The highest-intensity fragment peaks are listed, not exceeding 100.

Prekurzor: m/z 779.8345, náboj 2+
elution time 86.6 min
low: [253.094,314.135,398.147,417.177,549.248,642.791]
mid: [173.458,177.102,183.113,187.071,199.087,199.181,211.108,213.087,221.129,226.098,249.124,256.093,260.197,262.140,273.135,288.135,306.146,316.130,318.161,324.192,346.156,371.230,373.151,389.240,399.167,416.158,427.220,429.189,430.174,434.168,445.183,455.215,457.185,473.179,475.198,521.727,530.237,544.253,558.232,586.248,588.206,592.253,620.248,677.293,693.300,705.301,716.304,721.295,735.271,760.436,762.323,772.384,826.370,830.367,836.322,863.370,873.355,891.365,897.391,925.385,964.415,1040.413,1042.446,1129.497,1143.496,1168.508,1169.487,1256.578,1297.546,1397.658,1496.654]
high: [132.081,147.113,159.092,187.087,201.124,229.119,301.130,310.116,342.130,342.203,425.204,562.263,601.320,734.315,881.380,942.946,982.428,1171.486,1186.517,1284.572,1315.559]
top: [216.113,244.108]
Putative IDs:
- GWEGFTFGDHYDK (very high, 99%)
Modified residues: none
Elemental formula: C73H91N17O22
Matched intensity: 43%
Backbone bonds with an ion: 11 of 12
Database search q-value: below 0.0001
From protein: Rubredoxin (bcd, D5RDA0)
Protein positions: 189-201
Residues the ladder does not order: G1-W2
Ions assigned: 147.113: y1, 159.092: imm W, 216.113: a2, 226.098: b2-H2O, 244.108: b2, 262.140: y2, 288.135: int. GFT-H2O, 306.146: int. GFT, 310.116: int. GDH, 373.151: b3, 416.158: int. DHY, 425.204: y3, 430.174: b4, 457.185: int. FGDH, 473.179: int. GDHY, 544.253: y4-H2O, 562.263: y4, 677.293: y5, 716.304: y6-H2O, 734.315: y6, 863.370: y7-H2O, 881.380: y7, 964.415: y8-H2O, 982.428: y8, 1129.497: y9, 1168.508: y10-H2O, 1169.487: y10-NH3, 1186.517: y10, 1315.559: y11

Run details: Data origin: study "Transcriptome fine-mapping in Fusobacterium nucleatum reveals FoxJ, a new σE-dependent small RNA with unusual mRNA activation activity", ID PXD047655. Sampled organism(s): Fusobacterium nucleatum subsp. nucleatum ATCC 23726. The sample: strain: ATCC 23726; material: cells; genome: NZ_CP028109.1. Digestion of the proteins employed trypsin. Instrument and fragmentation method: Orbitrap Fusion, HCD.